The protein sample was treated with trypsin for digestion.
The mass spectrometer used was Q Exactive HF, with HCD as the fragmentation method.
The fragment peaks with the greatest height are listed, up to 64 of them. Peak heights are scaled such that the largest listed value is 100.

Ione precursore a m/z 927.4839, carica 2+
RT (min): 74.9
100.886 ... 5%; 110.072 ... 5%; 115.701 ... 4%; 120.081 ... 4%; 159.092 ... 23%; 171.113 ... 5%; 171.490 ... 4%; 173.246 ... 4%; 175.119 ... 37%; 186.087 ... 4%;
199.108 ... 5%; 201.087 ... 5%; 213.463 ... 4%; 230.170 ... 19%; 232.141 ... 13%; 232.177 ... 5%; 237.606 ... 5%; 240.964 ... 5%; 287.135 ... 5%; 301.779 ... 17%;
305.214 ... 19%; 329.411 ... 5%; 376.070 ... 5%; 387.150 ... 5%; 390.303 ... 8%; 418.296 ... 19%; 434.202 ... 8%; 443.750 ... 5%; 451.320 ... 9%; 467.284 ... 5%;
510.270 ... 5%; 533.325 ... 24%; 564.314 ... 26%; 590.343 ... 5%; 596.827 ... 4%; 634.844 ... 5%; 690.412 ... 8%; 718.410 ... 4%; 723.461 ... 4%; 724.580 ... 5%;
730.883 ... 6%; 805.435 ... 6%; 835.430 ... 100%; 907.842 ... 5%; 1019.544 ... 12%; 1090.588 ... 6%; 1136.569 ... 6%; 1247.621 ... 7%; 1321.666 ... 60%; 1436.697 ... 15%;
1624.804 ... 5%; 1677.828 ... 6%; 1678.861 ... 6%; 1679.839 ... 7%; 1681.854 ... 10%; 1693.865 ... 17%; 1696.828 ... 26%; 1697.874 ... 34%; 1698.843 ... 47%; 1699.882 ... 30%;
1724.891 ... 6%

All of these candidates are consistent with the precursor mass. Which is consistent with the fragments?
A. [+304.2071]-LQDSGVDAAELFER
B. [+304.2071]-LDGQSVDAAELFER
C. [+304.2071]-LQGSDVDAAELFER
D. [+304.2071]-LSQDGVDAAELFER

Choice B, [+304.2071]-LDGQSVDAAELFER. Count of matched b and y ions: 8 for A, 12 for B, 9 for C and 8 for D.

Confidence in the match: 99%
Interpreted peaks: immonium F 120.081; y(1) 175.119; y(2)-NH3 287.135; cleaved tag 305.214; internal-DAAE 387.150; a(1) 390.303; b(1) 418.296; y(3)-NH3 434.202; b(2) 533.325; y(4) 564.314; b(3) 590.343; a(4) 690.412; b(4) 718.410; b(5) 805.435; y(7) 835.430; b(7) 1019.544; b(8) 1090.588; y(10) 1136.569; b(13) 1679.839